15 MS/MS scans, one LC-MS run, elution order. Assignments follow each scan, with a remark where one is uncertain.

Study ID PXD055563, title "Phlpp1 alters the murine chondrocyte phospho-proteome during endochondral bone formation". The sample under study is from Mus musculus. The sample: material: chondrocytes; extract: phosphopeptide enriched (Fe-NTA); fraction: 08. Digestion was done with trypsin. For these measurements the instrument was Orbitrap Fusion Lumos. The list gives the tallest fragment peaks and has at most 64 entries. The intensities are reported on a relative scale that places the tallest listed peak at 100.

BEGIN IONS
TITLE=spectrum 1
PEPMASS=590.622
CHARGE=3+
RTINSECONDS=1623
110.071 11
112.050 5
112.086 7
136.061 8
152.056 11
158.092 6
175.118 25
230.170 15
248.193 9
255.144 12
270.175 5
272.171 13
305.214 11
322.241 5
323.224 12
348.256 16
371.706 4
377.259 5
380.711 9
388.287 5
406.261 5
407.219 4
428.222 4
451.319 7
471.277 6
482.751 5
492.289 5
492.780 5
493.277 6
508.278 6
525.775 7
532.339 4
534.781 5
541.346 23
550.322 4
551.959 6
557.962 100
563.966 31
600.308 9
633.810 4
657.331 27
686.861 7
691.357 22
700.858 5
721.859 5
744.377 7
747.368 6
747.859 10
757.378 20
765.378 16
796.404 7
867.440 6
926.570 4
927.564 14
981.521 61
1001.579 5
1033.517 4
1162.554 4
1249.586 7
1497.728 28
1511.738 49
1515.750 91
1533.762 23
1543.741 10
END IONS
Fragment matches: 112.09 is Imm-R-NH3, 158.09 is y1-NH3, 175.12 is y1, 255.14 is y2-NH3, 272.17 is y2, 305.21 is cleaved tag, 406.26 is b1, 407.22 is y8++, 482.75 is y10-NH3++, 508.28 is b7-H3PO4++, 525.78 is y11-H3PO4++, 557.96 is parent-H3PO4+++, 600.31 is y6, 633.81 is y13-H3PO4++, 657.33 is y7, 691.36 is b4-H3PO4, 700.86 is b12-H3PO4++, 796.40 is y8-NH3, 867.44 is y9-NH3, 981.52 is y10, 1249.59 is b9-H2O
Best candidate: [+304.2071]-TSES[+79.9663]PARGPSGSPR
Estimated confidence: 80%
Competing matches: [+304.2071]-TS[+79.9663]ESPARGPSGSPR [15%]
Positional isomers that this scan does not fully resolve.
Neutral mass: 1768.844 Da

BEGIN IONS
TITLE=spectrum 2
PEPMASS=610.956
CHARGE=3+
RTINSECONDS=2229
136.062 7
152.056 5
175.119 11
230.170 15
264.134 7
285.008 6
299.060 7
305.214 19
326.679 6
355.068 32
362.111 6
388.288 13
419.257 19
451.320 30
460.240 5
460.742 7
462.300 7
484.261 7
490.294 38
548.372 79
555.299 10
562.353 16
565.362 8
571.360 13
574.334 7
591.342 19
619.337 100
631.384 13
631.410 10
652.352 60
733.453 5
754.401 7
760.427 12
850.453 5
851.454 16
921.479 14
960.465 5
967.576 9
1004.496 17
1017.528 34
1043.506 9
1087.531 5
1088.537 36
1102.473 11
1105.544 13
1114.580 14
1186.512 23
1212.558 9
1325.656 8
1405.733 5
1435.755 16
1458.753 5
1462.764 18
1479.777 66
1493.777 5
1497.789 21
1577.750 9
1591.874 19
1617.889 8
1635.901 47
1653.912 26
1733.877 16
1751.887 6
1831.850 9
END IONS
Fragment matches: 305.21 is cleaved tag, 451.32 is y1, 548.37 is y2, 562.35 is b2, 631.38 is b3-H3PO4, 631.41 is y3-H3PO4, 760.43 is b4-H3PO4, 1004.50 is b6-H3PO4, 1102.47 is b6
Best candidate: [+304.2071]-RTS[+79.9663]EEDT[+79.9663]PK[+304.2071]
Estimated confidence: 90%
Competing matches: [+304.2071]-RT[+79.9663]SEEDT[+79.9663]PK[+304.2071] [10%]
Positional isomers that this scan does not fully resolve.
Neutral mass: 1829.846 Da

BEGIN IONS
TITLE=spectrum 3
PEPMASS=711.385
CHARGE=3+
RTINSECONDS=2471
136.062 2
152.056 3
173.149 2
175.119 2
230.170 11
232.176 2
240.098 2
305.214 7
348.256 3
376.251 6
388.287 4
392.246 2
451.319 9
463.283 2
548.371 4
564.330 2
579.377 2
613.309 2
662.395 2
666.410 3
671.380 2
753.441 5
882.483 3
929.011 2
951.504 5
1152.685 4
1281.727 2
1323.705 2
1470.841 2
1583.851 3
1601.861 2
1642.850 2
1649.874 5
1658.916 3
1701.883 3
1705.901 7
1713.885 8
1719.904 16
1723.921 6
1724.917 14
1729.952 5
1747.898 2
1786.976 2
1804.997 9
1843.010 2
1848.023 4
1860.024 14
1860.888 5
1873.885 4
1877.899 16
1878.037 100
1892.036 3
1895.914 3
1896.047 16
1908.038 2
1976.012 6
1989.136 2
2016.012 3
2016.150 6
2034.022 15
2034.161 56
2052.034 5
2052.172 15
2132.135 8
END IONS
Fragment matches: 305.21 is cleaved tag, 348.26 is a1, 376.25 is b1, 451.32 is y1, 463.28 is b2, 564.33 is b3, 579.38 is y2, 666.41 is y3, 753.44 is y4, 882.48 is y5, 951.50 is y6-H3PO4, 1152.69 is b6-H3PO4, 1281.73 is b7-H3PO4, 1470.84 is y8-H3PO4, 1583.85 is b10-H3PO4, 1658.92 is y10-H3PO4, 2132.14 is parent
Best candidate: [+304.2071]-ASTSK[+304.2071]S[+79.9663]ESSQK[+304.2071]
Estimated confidence: 65%
Competing matches: [+304.2071]-ASTS[+79.9663]K[+304.2071]SESSQK[+304.2071] [25%]
Positional isomers that this scan does not fully resolve.
Neutral mass: 2131.133 Da

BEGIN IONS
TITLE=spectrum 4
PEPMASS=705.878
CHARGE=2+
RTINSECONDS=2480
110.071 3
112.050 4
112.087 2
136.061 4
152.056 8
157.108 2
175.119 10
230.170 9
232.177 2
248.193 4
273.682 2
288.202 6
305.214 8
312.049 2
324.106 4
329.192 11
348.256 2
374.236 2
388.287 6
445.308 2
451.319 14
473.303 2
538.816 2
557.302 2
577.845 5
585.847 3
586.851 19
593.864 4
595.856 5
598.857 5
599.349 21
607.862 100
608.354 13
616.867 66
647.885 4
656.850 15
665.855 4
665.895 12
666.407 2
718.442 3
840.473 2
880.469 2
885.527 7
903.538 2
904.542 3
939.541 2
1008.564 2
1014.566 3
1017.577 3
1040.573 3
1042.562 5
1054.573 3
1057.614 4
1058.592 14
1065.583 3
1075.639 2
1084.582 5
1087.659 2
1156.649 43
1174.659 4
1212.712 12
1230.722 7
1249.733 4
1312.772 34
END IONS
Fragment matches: 305.21 is cleaved tag, 451.32 is y1, 473.30 is b2-H3PO4, 666.41 is y3, 840.47 is y5, 939.54 is y6
Best candidate: [+304.2071]-S[+79.9663]VSSSQK[+304.2071]
Estimated confidence: 90%
Neutral mass: 1409.741 Da

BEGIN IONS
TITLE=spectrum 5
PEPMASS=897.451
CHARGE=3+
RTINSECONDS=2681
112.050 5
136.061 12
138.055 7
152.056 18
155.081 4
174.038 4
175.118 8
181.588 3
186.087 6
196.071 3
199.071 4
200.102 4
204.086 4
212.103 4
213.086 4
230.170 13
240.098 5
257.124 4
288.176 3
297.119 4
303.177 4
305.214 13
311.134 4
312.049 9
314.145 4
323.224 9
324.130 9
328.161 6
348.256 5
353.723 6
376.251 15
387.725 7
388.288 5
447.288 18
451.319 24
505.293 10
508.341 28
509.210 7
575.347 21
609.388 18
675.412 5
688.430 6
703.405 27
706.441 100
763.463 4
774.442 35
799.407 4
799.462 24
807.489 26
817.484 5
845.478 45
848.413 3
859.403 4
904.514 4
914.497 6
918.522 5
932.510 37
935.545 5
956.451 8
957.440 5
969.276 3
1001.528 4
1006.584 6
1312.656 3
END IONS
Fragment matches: 186.09 is GQ internal, 200.10 is AQ internal, 257.12 is QQ internal, 305.21 is cleaved tag, 314.15 is QGQ internal, 328.16 is AQQ internal, 348.26 is a1, 353.72 is y4++, 376.25 is b1, 447.29 is b2, 451.32 is y1, 508.34 is y2, 575.35 is b3, 609.39 is y3, 675.41 is a4, 688.43 is y4-H2O, 703.41 is b4, 706.44 is y4, 774.44 is b5, 807.49 is y5, 817.48 is a6, 845.48 is b6, 904.51 is a7, 914.50 is b7-H2O, 918.52 is y6-NH3, 932.51 is b7, 935.55 is y6, 1001.53 is b8-H2O, 1006.58 is y7
Best candidate: [+304.2071]-AAQQAASSS[+79.9663]GQGQQAQTPTGK[+304.2071]
Estimated confidence: 65%
Competing matches: [+304.2071]-AAQQAASS[+79.9663]SGQGQQAQTPTGK[+304.2071] [25%]
Positional isomers that this scan does not fully resolve.
Neutral mass: 2689.331 Da

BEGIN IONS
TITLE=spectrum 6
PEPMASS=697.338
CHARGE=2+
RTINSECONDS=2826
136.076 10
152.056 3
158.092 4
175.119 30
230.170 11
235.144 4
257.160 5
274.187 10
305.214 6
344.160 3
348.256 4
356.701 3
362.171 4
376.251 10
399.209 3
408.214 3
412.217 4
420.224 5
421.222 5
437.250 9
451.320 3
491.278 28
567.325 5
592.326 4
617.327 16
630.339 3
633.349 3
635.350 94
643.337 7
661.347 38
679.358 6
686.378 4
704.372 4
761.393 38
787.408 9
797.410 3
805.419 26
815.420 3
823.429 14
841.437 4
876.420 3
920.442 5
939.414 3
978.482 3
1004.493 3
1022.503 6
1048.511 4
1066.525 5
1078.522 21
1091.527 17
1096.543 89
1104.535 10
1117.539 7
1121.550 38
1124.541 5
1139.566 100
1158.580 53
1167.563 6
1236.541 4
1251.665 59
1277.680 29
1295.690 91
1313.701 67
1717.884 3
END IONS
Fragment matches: 136.08 is Imm-Y, 158.09 is y1-NH3, 175.12 is y1, 257.16 is y2-NH3, 274.19 is y2, 305.21 is cleaved tag, 344.16 is PTY-H2O internal, 348.26 is a1, 362.17 is PTY internal, 376.25 is b1, 420.22 is y3-NH3, 437.25 is y3, 491.28 is b2, 592.33 is b3, 635.35 is y5, 661.35 is b4-H3PO4, 704.37 is y6-H3PO4, 805.42 is y7-H3PO4, 920.44 is y8-H3PO4, 939.41 is b6-H2O, 1022.50 is b7-H3PO4
Best candidate: [+304.2071]-ADTS[+79.9663]PTYVR
Estimated confidence: 99%
Neutral mass: 1392.661 Da

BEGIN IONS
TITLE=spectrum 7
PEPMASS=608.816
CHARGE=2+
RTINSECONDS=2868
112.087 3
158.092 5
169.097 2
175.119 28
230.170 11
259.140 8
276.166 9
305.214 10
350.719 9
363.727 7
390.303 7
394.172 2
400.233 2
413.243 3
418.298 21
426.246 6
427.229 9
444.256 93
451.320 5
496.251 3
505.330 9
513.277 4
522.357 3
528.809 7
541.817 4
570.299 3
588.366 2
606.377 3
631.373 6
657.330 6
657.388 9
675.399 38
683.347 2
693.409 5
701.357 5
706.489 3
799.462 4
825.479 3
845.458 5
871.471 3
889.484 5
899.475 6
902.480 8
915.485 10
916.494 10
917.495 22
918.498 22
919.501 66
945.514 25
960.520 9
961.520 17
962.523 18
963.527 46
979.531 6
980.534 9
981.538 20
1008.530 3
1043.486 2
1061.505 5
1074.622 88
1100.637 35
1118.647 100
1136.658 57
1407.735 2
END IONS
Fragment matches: 112.09 is Imm-R-NH3, 158.09 is y1-NH3, 175.12 is y1, 259.14 is y2-NH3, 276.17 is y2, 305.21 is cleaved tag, 390.30 is a1, 418.30 is b1, 426.25 is y4-H2O, 427.23 is y4-NH3, 444.26 is y4, 505.33 is b2, 513.28 is y5-H3PO4, 588.37 is b3-H2O, 606.38 is b3, 675.40 is b4-H3PO4, 701.36 is y7-H3PO4
Best candidate: [+304.2071]-LSTS[+79.9663]PATR
Estimated confidence: 99%
Neutral mass: 1215.617 Da

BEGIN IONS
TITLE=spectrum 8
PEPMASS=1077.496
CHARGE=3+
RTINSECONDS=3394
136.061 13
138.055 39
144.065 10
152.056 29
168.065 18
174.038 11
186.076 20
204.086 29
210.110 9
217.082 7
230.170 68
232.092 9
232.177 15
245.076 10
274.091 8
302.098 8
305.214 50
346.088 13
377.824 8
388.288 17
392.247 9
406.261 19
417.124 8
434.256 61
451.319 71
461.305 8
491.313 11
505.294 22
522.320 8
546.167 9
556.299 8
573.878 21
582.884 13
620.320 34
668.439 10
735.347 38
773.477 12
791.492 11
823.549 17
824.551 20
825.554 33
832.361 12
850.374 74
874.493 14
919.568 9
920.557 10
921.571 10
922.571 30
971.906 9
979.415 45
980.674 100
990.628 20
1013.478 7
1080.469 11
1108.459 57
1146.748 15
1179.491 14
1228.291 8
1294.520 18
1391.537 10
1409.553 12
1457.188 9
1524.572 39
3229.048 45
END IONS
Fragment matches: 217.08 is SE internal, 245.08 is DE internal, 302.10 is ADD internal, 305.21 is cleaved tag, 346.09 is DDD internal, 406.26 is a1, 417.12 is ADDD internal, 434.26 is b1, 451.32 is y1, 505.29 is b2, 573.88 is y5-H3PO4++, 620.32 is b3, 735.35 is b4, 832.36 is b5-H2O, 850.37 is b5, 979.42 is b6, 980.67 is y3, 1080.47 is a7, 1108.46 is b7, 1146.75 is y5-H3PO4, 1179.49 is b8, 1294.52 is b9, 1391.54 is b10-H2O, 1409.55 is b10, 1524.57 is b11
Best candidate: [+304.2071]-EADDDEEADDDVSEM[+15.9949]PS[+79.9663]PK[+304.2071]K[+304.2071]
Estimated confidence: 98%
Neutral mass: 3229.466 Da

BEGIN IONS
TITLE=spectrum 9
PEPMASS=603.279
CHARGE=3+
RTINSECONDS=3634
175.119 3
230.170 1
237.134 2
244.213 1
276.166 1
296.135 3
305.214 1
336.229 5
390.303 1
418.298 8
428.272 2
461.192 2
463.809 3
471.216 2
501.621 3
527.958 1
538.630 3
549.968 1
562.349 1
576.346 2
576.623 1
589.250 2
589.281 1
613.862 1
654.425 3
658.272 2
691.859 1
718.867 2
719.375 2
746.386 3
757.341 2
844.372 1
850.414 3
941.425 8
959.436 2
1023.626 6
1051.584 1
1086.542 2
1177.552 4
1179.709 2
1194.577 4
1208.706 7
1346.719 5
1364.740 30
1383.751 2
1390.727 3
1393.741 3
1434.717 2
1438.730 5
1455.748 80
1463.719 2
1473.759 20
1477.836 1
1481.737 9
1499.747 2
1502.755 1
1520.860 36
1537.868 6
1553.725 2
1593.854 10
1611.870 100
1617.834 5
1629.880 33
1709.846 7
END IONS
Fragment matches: 175.12 is y1, 305.21 is cleaved tag, 336.23 is b3++, 390.30 is a1, 418.30 is b1, 428.27 is b5++, 461.19 is y4-H3PO4, 576.35 is b8-H3PO4++, 589.25 is y5-H3PO4, 654.43 is b3-NH3, 1023.63 is b7-H3PO4, 1208.71 is b9-H3PO4
Best candidate: [+304.2071]-IPRPSVS[+79.9663]QGC[+57.0215]S[+79.9663]R
Estimated confidence: 85%
Neutral mass: 1806.815 Da

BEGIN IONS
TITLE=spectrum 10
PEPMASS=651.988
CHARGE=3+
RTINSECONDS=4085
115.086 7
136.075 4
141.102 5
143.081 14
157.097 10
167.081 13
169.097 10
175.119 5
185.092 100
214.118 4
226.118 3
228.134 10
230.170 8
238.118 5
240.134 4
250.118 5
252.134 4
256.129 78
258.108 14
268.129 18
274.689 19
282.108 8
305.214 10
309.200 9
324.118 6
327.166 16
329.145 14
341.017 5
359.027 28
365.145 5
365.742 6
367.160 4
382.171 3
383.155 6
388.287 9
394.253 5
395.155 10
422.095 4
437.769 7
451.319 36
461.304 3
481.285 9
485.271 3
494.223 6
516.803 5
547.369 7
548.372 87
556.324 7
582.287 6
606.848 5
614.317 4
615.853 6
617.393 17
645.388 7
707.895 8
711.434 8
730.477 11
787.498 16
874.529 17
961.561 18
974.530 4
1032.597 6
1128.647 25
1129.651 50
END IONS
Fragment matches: 115.09 is AA-CO internal, 141.10 is PA-CO internal, 143.08 is AA internal, 157.10 is a2, 167.08 is b2-H2O, 169.10 is PA internal, 185.09 is b2, 214.12 is AAA internal, 228.13 is a3, 238.12 is b3-H2O, 256.13 is b3, 258.11 is AAD internal, 274.69 is y2++, 305.21 is cleaved tag, 309.20 is y3-H3PO4++, 327.17 is b4, 329.15 is AAAD internal, 365.74 is y4-H3PO4++, 394.25 is y5-H3PO4++, 437.77 is y6-H3PO4++, 451.32 is y1, 481.29 is y7-H3PO4++, 516.80 is y8-H3PO4++, 548.37 is y2, 614.32 is y9++, 615.85 is y10-H3PO4++, 617.39 is y3-H3PO4, 707.90 is y12-H3PO4++, 730.48 is y4-H3PO4, 787.50 is y5-H3PO4, 874.53 is y6-H3PO4, 961.56 is y7-H3PO4, 1032.60 is y8-H3PO4, 1129.65 is y9-H3PO4
Best candidate: [+42.0106]-AAAADPSTPASSGLS[+79.9663]PK[+304.2071]
Estimated confidence: 99%
Neutral mass: 1952.942 Da

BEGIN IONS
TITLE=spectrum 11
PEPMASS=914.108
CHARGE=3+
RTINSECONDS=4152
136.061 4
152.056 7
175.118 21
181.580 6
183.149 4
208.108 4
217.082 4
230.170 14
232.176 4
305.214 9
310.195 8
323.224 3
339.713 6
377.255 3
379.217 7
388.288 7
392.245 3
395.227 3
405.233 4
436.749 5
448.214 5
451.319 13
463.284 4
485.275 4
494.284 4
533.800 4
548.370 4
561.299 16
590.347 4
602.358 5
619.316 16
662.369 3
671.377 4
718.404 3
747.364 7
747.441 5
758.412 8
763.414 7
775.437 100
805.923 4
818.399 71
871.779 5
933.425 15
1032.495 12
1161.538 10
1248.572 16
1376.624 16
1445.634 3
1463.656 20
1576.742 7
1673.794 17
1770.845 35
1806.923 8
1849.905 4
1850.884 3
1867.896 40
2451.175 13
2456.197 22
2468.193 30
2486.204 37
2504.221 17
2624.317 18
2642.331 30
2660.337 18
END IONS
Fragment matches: 175.12 is y1, 217.08 is SE internal, 305.21 is cleaved tag, 310.20 is b3++, 392.25 is b1, 395.23 is PPLS internal, 436.75 is b6-H3PO4++, 448.21 is y4, 463.28 is b2, 485.28 is b7-H3PO4++, 533.80 is b8-H3PO4++, 561.30 is y5, 590.35 is b9-H3PO4++, 602.36 is b3-NH3, 662.37 is b11-H3PO4++, 747.36 is y7, 775.44 is b5-H3PO4, 805.92 is b14-H3PO4++, 818.40 is y8, 933.43 is y9, 1032.50 is y10, 1161.54 is y11, 1248.57 is y12, 1376.62 is y14, 1445.63 is y15-H2O, 1463.66 is y15, 1576.74 is y16, 1673.79 is y17, 1770.85 is y18, 1849.91 is y19-H2O, 1850.88 is y19-NH3, 1867.90 is y19
Best candidate: [+304.2071]-SARSS[+79.9663]PPPLSGASEVDAGELGSER
Estimated confidence: 90%
Competing matches: [+304.2071]-SARS[+79.9663]SPPPLSGASEVDAGELGSER [10%]
Positional isomers that this scan does not fully resolve.
Neutral mass: 2739.302 Da

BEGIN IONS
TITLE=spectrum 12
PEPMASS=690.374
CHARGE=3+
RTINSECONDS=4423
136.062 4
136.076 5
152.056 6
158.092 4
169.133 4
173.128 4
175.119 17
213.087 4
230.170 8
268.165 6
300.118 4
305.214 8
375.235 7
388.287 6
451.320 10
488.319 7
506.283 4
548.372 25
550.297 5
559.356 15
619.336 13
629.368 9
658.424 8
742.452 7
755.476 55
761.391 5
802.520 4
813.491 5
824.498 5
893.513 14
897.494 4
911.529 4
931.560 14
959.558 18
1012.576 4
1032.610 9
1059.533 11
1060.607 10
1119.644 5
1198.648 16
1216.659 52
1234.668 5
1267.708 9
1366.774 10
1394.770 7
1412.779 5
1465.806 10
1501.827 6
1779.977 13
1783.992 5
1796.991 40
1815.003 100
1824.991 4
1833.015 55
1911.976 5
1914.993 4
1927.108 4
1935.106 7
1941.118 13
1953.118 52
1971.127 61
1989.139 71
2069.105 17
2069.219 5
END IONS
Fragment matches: 158.09 is y1-NH3, 175.12 is y1, 268.17 is PVA internal, 305.21 is cleaved tag, 375.24 is y3, 488.32 is y4, 559.36 is y5, 629.37 is b3-NH3, 658.42 is y6, 742.45 is b4-NH3, 755.48 is y7, 813.49 is b5-NH3, 824.50 is y8-H3PO4, 911.53 is y9-H3PO4, 931.56 is a6, 959.56 is b6, 1012.58 is y10-H3PO4, 1032.61 is a7, 1060.61 is b7, 1216.66 is b9-H3PO4, 1412.78 is b11-H3PO4, 2069.11 is parent
Best candidate: [+304.2071]-RQGLAETSS[+79.9663]PVAISLR
Estimated confidence: 90%
Competing matches: [+304.2071]-RQGLAETS[+79.9663]SPVAISLR [10%]
Positional isomers that this scan does not fully resolve.
Neutral mass: 2068.100 Da

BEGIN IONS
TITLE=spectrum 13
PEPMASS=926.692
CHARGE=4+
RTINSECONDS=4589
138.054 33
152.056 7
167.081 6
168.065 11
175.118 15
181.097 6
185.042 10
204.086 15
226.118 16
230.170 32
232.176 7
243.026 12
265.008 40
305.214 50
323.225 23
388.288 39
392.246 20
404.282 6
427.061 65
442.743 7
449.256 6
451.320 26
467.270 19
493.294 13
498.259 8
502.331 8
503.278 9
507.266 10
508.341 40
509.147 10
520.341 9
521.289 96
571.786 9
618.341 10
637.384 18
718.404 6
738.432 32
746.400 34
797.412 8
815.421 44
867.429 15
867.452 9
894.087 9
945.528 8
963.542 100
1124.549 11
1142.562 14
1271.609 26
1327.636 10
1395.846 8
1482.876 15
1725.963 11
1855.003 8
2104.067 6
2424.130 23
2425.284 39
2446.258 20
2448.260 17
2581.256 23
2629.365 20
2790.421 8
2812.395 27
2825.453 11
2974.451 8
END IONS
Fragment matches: 226.12 is PQ internal, 305.21 is cleaved tag, 392.25 is b1, 451.32 is y1, 493.29 is a2, 502.33 is SK[+304.2071]-H2O internal, 503.28 is b2-H2O, 508.34 is y2, 520.34 is SK[+304.2071] internal, 521.29 is b2, 618.34 is b3, 637.38 is y3, 718.40 is a4, 738.43 is y4, 746.40 is b4, 815.42 is b5-H3PO4, 945.53 is y6-H2O, 963.54 is y6, 1142.56 is b8-H3PO4, 1271.61 is b9-H3PO4, 1395.85 is y7, 1482.88 is y8, 1725.96 is y10, 1855.00 is y11
Best candidate: [+304.2071]-SEPQS[+79.9663]PTEELS[+79.9663]EAENESK[+304.2071]PQTEGK[+304.2071]
Estimated confidence: 98%
Neutral mass: 3702.739 Da

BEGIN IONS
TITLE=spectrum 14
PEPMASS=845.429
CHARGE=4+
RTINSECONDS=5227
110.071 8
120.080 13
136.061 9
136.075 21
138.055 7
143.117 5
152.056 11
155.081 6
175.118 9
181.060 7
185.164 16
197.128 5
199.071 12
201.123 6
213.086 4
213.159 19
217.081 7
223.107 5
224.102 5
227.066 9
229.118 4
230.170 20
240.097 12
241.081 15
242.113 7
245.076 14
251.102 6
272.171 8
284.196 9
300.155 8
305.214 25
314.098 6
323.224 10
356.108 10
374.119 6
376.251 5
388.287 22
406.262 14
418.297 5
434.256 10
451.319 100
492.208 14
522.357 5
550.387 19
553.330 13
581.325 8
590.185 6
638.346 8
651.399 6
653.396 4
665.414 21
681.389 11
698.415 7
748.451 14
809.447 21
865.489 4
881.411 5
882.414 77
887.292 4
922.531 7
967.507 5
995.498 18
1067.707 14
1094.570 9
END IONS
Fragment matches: 120.08 is Imm-F, 136.08 is Imm-Y, 305.21 is cleaved tag, 406.26 is a1, 434.26 is b1, 451.32 is y1, 553.33 is a2, 581.33 is b2, 638.35 is b3, 882.41 is b5, 967.51 is a6, 995.50 is b6, 1067.71 is y4, 1094.57 is b7
Best candidate: [+304.2071]-EFGEDLVEQNSSYVQDS[+79.9663]PSK[+304.2071]K[+304.2071]
Estimated confidence: 45%
Competing matches: [+304.2071]-EFGEDLVEQNS[+79.9663]SYVQDSPSK[+304.2071]K[+304.2071] [20%]; [+304.2071]-EFGEDLVEQNSS[+79.9663]YVQDSPSK[+304.2071]K[+304.2071] [20%]; [+304.2071]-EFGEDLVEQNSSY[+79.9663]VQDSPSK[+304.2071]K[+304.2071] [5%]
Positional isomers that this scan does not fully resolve.
Neutral mass: 3377.687 Da

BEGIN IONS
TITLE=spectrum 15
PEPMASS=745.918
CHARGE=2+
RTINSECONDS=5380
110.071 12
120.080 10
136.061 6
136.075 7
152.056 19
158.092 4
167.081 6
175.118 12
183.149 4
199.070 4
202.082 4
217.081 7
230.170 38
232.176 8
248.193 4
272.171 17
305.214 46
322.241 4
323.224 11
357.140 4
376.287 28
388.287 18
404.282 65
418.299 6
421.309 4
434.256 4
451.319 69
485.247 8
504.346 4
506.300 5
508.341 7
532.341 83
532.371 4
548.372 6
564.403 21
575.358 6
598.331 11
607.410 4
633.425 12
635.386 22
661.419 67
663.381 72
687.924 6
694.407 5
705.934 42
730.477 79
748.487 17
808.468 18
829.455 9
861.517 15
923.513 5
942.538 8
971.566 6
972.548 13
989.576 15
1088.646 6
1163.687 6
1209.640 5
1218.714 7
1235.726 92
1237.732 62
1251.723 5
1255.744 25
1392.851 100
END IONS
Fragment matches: 305.21 is cleaved tag, 376.29 is a1, 404.28 is b1, 451.32 is y1, 504.35 is a2, 532.34 is b2, 564.40 is y2, 633.43 is y3-H3PO4, 635.39 is a3, 663.38 is b3, 730.48 is y4-H3PO4, 829.46 is b5-H3PO4, 861.52 is y5-H3PO4, 942.54 is b6-H3PO4, 989.58 is y6-H3PO4
Best candidate: [+304.2071]-VQMPS[+79.9663]LK[+304.2071]
Estimated confidence: 99%
Neutral mass: 1489.821 Da